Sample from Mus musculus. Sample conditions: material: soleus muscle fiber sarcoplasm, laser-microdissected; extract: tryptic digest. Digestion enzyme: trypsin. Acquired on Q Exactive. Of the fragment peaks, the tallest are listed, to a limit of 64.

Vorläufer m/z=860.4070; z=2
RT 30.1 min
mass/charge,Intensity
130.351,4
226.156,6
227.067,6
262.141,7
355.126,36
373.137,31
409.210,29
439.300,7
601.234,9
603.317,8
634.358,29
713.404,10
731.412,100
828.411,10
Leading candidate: EDQVM[Oxidation]QQNPPKFDK (highly likely)
Modified residues: oxidation on M5 | Monoisotopic mass: 1718.7934 Da | Precursor error: +3.5 ppm | Explained intensity: 93% | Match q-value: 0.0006 | Stretches of unproven order: E1-Q3, V4-N8, P10-K11, D13-K14
Fragment matches: 731.412 y6, 355.126 b3-H2O, 373.137 b3, 409.210 y3, 634.358 y5, 828.411 precursor-CH4SO²⁺, 713.404 y6-H2O, 601.234 b5-H2O, 262.141 y2, 227.067 b2-H2O, 226.156 internal PK